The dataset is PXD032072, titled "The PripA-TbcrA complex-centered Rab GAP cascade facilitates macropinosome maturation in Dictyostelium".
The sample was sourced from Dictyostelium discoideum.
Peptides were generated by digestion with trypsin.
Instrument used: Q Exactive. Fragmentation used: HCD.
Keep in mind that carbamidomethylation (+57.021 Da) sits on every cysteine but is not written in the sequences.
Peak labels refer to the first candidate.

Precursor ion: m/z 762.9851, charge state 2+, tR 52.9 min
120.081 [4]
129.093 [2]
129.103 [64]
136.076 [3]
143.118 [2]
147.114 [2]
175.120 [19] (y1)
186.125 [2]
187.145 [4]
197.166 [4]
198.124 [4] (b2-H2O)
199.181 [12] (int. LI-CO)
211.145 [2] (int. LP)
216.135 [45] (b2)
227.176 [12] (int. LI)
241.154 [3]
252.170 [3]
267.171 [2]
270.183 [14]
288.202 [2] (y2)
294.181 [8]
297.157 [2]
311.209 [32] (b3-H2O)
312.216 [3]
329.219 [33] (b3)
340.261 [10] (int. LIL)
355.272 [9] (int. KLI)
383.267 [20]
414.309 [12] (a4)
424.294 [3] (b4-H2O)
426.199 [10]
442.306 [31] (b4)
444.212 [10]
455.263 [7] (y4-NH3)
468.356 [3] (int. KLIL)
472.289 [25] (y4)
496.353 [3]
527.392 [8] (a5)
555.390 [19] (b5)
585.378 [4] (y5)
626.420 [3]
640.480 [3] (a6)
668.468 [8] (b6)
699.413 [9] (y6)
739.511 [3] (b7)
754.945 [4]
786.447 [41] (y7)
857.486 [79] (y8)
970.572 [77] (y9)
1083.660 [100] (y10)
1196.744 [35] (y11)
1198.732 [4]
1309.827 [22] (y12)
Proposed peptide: SKLILLASNLPSIR (confidence 99%)
Modifications: none
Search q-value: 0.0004
Protein match: Large ribosomal subunit protein eL30 (rpl30, Q55BS9)
Taxon: Dictyostelium discoideum